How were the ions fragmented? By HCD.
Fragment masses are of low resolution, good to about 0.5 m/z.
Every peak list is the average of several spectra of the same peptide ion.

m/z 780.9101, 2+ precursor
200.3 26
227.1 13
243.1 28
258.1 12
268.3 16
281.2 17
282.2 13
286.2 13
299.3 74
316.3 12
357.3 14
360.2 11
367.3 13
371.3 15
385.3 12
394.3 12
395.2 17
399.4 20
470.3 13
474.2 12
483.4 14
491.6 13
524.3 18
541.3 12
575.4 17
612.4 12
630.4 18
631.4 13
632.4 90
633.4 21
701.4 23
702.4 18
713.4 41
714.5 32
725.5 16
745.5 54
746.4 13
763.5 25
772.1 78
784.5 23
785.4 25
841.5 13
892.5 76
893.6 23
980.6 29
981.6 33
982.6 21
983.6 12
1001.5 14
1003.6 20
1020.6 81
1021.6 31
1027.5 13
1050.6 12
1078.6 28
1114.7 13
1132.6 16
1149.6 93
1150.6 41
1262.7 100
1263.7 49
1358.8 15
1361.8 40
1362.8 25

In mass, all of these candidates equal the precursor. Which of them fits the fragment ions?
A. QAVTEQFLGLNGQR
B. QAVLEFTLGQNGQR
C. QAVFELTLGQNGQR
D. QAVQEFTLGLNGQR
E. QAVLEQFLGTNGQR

Best fit: E
Series b and y, matched ions: 7 for A, 12 for B, 9 for C, 7 for D and 14 for E.

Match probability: 99%
Assignments:
200.3 → b2
281.2 → b3-H2O
286.2 → y2-NH3
299.3 → b3
360.2 → y3
394.3 → b4-H2O
395.2 → b4-NH3
474.2 → y4
524.3 → b5-NH3
541.3 → b5
575.4 → y5
632.4 → y6
633.4 → y6 isotope
745.5 → y7
746.4 → y7 isotope
772.1 → prec-H2O 2+
892.5 → y8
893.6 → y8 isotope
1003.6 → y9-NH3
1020.6 → y9
1021.6 → y9 isotope
1132.6 → y10-NH3
1149.6 → y10
1150.6 → y10 isotope
1262.7 → y11
1263.7 → y11 isotope
1358.8 → a13
1361.8 → y12
1362.8 → y12 isotope